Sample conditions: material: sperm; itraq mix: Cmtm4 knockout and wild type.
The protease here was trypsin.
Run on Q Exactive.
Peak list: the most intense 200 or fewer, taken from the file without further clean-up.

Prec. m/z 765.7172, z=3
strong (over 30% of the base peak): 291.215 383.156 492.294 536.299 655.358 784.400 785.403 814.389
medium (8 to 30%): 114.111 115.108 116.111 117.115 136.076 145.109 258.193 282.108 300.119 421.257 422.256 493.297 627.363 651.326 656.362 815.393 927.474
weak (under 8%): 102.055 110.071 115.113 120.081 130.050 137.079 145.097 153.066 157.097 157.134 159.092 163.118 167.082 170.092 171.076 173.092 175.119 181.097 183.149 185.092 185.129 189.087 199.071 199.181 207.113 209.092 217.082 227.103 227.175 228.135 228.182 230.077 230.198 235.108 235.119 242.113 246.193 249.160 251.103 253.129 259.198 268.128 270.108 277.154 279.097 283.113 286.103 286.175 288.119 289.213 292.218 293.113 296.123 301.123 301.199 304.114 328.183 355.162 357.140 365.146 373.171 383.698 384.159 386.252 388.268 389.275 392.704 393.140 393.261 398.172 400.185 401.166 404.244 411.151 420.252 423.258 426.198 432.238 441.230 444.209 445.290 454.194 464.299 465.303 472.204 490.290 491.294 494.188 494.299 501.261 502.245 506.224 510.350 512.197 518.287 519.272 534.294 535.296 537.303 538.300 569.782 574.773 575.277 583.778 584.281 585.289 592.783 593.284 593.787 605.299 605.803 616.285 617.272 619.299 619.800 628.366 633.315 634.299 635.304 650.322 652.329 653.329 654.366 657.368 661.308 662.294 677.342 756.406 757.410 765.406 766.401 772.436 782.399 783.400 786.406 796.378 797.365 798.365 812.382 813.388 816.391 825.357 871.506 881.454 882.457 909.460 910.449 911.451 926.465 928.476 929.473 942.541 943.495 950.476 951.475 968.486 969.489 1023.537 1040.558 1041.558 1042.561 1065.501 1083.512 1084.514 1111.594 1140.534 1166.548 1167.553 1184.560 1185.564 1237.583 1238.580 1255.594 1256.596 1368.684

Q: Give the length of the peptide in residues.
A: A total of 17 residues.

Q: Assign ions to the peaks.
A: 102.055: immonium E; 114.111: tag reporter; 115.108: tag reporter; 115.113: tag reporter; 116.111: tag reporter; 117.115: tag reporter; 136.076: immonium Y; 137.079: immonium Y isotope; 145.097: internal TA-CO; 145.109: intact tag; 157.097: internal PS-CO; 157.134: internal AL-CO; 167.082: internal PS-H2O; 173.092: internal TA; 185.092: internal PS; 185.129: internal AL; 189.087: internal DT-CO; 199.071: internal DT-H2O; 199.181: internal LL-CO; 207.113: internal YA-CO; 209.092: internal EP-H2O; 217.082: internal DT; 227.103: internal EP; 227.175: internal LL; 230.077: internal DN; 230.198: a1; 235.108: internal YA; 249.160: internal LY-CO; 251.103: internal YD-CO; 258.193: b1; 259.198: b1 isotope; 270.108: internal DTA-H2O; 277.154: internal LY; 279.097: internal YD; 282.108: internal PSD-H2O; 283.113: internal PSD-H2O isotope; 286.103: internal SDT-H2O; 286.175: internal TAL; 288.119: internal DTA; 291.215: y1; 292.218: y1 isotope; 293.113: internal YE; 300.119: internal PSD; 301.123: internal PSD isotope; 304.114: internal SDT; 393.140: internal YDN; 393.261: a2; 398.172: internal YAY; 401.166: internal PSDT; 404.244: y2-H2O; 421.257: b2; 422.256: y2; 423.258: y2 isotope; 464.299: a3; 465.303: a3 isotope; 472.204: internal PSDTA; 492.294: b3; 493.297: b3 isotope; 494.299: b3 2nd isotope; 506.224: internal LYDN; 518.287: y3-H2O; 519.272: y3-NH3; 536.299: y3; 537.303: y3 isotope; 585.289: internal PSDTAL; 627.363: a4; 628.366: a4 isotope; 633.315: y4-H2O; 634.299: y4-NH3; 635.304: y4-NH3 isotope; 651.326: y4; 652.329: y4 isotope; 653.329: y4 2nd isotope; 655.358: b4; 656.362: b4 isotope; 657.368: b4 2nd isotope; 756.406: a5; 757.410: a5 isotope; 784.400: b5; 785.403: b5 isotope; 786.406: b5 2nd isotope; 796.378: y5-H2O; 797.365: y5-NH3; 798.365: y5-NH3 isotope; 812.382: y13-NH3++; 814.389: y5; 815.393: y5 isotope; 816.391: y5 2nd isotope; 881.454: b6; 882.457: b6 isotope; 909.460: y6-H2O; 910.449: y6-NH3; 911.451: y6-NH3 isotope; 927.474: y6; 928.476: y6 isotope; 929.473: y6 2nd isotope; 950.476: b7-H2O; 951.475: b7-H2O isotope; 968.486: b7; 969.489: b7 isotope; 1023.537: y7-NH3; 1040.558: y7; 1041.558: y7 isotope; 1042.561: y7 2nd isotope; 1065.501: b8-H2O; 1083.512: b8; 1084.514: b8 isotope; 1111.594: y8; 1166.548: b9-H2O; 1167.553: b9-H2O isotope; 1184.560: b9; 1185.564: b9 isotope; 1237.583: b10-H2O; 1238.580: b10-H2O isotope; 1255.594: b10; 1256.596: b10 isotope; 1368.684: b11

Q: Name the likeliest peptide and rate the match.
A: [iTRAQ4plex]-LYAYEPSDTALLYDNMK[iTRAQ4plex], probability 0.99

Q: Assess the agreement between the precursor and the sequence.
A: Against the calculated m/z of 765.7201, the error is -3.8 ppm.